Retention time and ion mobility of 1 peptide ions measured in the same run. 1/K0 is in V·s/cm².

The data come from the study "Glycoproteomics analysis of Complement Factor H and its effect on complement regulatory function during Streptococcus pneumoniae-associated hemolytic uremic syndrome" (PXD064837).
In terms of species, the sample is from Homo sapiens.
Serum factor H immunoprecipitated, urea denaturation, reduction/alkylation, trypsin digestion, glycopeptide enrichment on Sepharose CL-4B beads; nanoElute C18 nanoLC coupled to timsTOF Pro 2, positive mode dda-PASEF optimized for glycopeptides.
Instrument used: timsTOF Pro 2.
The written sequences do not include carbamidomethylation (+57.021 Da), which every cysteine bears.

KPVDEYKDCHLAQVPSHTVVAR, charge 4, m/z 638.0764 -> 1/K0 0.910, RT 9.6 min